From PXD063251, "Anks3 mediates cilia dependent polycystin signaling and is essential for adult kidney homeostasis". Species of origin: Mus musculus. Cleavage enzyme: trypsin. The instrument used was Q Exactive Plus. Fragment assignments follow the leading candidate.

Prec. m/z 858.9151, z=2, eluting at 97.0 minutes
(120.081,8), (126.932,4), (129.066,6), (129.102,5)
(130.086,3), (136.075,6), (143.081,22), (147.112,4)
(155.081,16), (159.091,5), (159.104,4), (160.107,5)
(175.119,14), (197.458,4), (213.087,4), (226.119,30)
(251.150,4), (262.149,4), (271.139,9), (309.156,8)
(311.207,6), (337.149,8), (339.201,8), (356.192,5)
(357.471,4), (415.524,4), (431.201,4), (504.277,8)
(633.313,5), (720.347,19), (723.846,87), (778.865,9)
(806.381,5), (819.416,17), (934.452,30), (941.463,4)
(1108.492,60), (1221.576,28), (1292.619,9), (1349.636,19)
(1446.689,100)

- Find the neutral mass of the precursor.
  It is 1715.816 Da, since (m/z − 1.00728) × 2 gives that value.

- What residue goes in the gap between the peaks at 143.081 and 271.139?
  The difference is 128.058, which corresponds to glutamine (Q), residue mass 128.059.

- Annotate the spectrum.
  y13 (1446.689), y13^2 (723.846), y9 (1108.492), y8 (934.452), int QP (226.119), y10 (1221.576), b2 (143.081), y6 (720.347), y12 (1349.636), y7 (819.416), int PG (155.081), y1 (175.119), b3 (271.139), y14-H2O^2 (778.865), y11 (1292.619), int PGAL (339.201), y4 (504.277), int GA (129.066), y5 (633.313), y2 (262.149)

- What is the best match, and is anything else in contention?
  AAQPGALC(+71.04)DVSEELSR
Match confidence: good

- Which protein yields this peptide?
  Alpha-taxilin (Txlna, Q6PAM1), residues 61 to 76.